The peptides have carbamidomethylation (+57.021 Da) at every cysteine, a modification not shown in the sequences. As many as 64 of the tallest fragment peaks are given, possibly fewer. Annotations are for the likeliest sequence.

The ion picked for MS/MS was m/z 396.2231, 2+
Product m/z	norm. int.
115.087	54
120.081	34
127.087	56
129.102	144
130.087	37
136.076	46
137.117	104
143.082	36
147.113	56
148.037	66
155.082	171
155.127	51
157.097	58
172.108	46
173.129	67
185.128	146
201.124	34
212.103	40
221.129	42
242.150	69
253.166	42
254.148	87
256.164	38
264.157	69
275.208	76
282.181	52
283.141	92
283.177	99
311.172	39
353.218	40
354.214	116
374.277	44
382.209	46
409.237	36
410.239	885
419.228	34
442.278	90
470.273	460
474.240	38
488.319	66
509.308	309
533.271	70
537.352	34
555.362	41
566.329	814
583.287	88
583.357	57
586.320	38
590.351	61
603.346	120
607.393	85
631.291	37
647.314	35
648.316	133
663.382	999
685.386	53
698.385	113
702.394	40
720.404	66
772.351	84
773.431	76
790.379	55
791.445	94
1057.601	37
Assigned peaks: {"127.087": "GP-28 internal", "129.102": "GV-28 internal", "155.082": "GP internal", "157.097": "GV internal", "185.128": "y1", "212.103": "GPG internal", "254.148": "PGV internal", "282.181": "y2", "283.141": "b4", "311.172": "GPGV internal", "353.218": "y3", "354.214": "a5", "382.209": "b5", "410.239": "y4", "509.308": "y5", "566.329": "y6", "663.382": "y7", "720.404": "y8", "791.445": "prec"}
Matches:
- AGPGVGAPR(+10)	99%
Precursor error: -1.1 ppm
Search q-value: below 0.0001
Protein: Phostensin (PPP1R18, Q6NYC8)
Location: 458-466
Protein's organism: Homo sapiens
Precursor neutral mass: 790.432 Da

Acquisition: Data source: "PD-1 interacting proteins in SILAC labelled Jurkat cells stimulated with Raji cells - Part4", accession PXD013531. Species of origin: Homo sapiens. Sample details: strain: Jurkat T cells with heavy-labelled Raji B cells; material: PD-1-OST affinity-purified complexes from cell lysate; extract: Strep-Tactin affinity purification. The peptides come from proteins digested with trypsin. Spectra from Orbitrap Fusion Lumos. The peak lists were processed by MaxQuant, which moves fragments of known charge to their 1+ m/z.